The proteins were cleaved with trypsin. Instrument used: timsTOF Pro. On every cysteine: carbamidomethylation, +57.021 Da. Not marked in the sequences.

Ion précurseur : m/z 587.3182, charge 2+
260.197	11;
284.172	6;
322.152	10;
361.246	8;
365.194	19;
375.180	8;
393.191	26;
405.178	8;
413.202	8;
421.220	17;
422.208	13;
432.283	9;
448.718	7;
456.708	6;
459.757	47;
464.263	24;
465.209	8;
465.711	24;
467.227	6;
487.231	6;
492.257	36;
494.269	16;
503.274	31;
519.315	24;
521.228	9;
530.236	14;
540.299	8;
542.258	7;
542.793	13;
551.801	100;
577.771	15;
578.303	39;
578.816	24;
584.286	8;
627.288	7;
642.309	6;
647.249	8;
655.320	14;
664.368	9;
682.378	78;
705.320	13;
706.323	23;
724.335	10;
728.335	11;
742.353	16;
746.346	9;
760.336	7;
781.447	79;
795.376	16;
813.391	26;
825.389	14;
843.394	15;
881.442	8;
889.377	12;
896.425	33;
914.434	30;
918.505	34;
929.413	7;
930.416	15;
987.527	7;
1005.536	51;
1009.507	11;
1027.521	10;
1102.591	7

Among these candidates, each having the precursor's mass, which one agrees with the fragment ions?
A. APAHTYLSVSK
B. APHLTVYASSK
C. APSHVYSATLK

Which one? C, APSHVYSATLK. In terms of matched b and y ions, the counts are 6 for A, 5 for B and 19 for C.

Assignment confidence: 99%
Marked peaks:
260.197 y2
322.152 internal PSH
361.246 y3
365.194 a4
375.180 b4-H2O
393.191 b4
421.220 internal PSHV
432.283 y4
448.718 b9-H2O++
459.757 y8++
464.263 a5
487.231 internal SHVY
492.257 b5
494.269 y9-H2O++
503.274 y9++
519.315 y5
542.793 y10-H2O++
551.801 y10++
584.286 internal PSHVY
655.320 b6
664.368 y6-H2O
682.378 y6
724.335 b7-H2O
742.353 b7
781.447 y7
795.376 b8-H2O
813.391 b8
896.425 b9-H2O
914.434 b9
918.505 y8
987.527 y9-H2O
1005.536 y9
1009.507 b10-H2O
1027.521 b10
1102.591 y10